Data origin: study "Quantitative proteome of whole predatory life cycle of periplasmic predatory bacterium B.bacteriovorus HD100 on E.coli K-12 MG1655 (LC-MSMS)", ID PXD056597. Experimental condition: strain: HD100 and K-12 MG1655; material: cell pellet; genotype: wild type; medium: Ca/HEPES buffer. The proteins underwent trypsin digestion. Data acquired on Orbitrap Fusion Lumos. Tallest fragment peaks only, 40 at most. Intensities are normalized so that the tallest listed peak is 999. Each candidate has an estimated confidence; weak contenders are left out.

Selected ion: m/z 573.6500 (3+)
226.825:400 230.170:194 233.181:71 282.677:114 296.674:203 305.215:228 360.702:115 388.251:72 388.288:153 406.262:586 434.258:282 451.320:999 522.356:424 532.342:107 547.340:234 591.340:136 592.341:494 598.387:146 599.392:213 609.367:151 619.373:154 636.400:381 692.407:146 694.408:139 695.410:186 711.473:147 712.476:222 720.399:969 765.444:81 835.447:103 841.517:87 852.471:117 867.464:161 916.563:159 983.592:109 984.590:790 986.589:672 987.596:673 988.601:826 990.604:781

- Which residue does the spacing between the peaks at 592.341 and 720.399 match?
  The residue mass of glutamine (Q) is 128.059, which matches the gap of 128.058.

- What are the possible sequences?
  (tmtpro)-TWQFSENAK(tmtpro) - 0.99

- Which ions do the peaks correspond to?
  intact tag = 305.215, b1 = 406.262, y1 = 451.320, y2 = 522.356, b2 = 592.341, y3-NH3 = 619.373, y3 = 636.400, a3 = 692.407, b3 = 720.399, y4 = 765.444, y5-NH3 = 835.447, y5 = 852.471, b4 = 867.464